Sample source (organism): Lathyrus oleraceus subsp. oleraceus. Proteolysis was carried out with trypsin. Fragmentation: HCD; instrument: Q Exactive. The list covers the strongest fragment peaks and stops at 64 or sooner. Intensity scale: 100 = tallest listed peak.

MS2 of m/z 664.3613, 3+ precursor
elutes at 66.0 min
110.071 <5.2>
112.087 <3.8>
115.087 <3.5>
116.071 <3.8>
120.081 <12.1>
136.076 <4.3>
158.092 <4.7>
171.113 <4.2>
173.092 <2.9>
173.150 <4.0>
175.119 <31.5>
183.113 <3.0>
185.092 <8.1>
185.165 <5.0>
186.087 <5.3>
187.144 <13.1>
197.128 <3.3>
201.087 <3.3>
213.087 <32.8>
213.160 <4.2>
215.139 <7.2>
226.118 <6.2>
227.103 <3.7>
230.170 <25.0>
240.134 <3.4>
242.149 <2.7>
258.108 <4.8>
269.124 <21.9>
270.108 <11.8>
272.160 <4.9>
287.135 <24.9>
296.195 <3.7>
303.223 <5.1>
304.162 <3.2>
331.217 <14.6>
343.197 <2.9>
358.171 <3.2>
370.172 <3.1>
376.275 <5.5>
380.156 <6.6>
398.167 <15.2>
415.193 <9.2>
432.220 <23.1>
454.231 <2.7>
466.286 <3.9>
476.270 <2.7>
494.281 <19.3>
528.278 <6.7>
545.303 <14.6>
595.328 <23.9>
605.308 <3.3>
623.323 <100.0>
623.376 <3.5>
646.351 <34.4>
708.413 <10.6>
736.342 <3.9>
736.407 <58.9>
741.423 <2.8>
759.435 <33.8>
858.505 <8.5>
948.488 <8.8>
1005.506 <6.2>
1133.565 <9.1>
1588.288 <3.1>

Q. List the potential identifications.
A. [+229.1629]-TYELPDGQVITIGAER - very strong, 99%

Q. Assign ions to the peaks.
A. y1 175.119, y2 304.162, y4 432.220, y5 545.303, y6 646.351, y7 759.435, y8 858.505, b1 331.217, b2 494.281, b3 623.323, b4 736.407, b6 948.488, b7 1005.506, b8 1133.565, y1-NH3 158.092, y2-NH3 287.135, y3-NH3 358.171, y4-NH3 415.193, y5-NH3 528.278, y7-H2O 741.423, b2-H2O 476.270, b3-H2O 605.308, a1 303.223, a2 466.286, a3 595.328, a4 708.413, internal IG 171.113, internal AE-CO 173.092, internal PD-CO 185.092, internal VI-CO 185.165, internal GQ 186.087, internal IT-CO 187.144, internal IT-H2O 197.128, internal AE 201.087, internal PD 213.087, internal VI 213.160, internal IT 215.139, internal IGA 242.149, internal GAE 258.108, internal PDG 270.108, internal TIG 272.160, internal TIGA 343.197, internal PDGQ 398.167, Imm-R-NH3 112.087, Imm-Y 136.076, intact tag 230.170

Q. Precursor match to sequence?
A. Calculation gives m/z 664.3597, hence an error of +2.3 ppm.

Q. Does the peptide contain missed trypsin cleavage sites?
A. No site was missed.

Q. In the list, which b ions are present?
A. b1, b2, b3, b4, b6, b7 and b8.